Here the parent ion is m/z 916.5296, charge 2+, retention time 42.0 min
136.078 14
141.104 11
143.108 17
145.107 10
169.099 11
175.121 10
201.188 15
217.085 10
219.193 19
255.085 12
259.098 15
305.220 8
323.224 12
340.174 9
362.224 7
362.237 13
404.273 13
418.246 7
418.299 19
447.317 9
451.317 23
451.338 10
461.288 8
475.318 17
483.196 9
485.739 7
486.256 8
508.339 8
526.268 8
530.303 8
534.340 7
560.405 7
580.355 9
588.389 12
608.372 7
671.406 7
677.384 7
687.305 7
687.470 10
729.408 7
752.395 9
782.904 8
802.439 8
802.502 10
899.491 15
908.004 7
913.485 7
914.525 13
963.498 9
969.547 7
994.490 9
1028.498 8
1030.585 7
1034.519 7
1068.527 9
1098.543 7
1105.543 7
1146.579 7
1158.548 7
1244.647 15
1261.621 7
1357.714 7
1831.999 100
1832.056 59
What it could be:
1. (+304.21)-GLLVDDIMGYK(+304.21): 99%
Error: +3.9 ppm
Bond coverage: 8 of 10
Stretches of unproven order: D6-I7, G9-Y10
Matched peaks:
mz,ion
136.078,imm Y
362.237,b1
447.317,a2
451.317,y1
475.318,b2
560.405,a3
671.406,y3
687.470,b4
802.439,y4
802.502,b5
908.004,precursor-NH3^2
1244.647,y8
1357.714,y9

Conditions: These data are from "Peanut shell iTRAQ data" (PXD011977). The sample was prepared from Arachis hypogaea. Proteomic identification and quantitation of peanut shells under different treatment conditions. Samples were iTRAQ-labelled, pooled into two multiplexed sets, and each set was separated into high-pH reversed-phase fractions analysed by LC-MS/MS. The enzyme used for digestion was trypsin. What were the spectra measured on? TripleTOF 5600.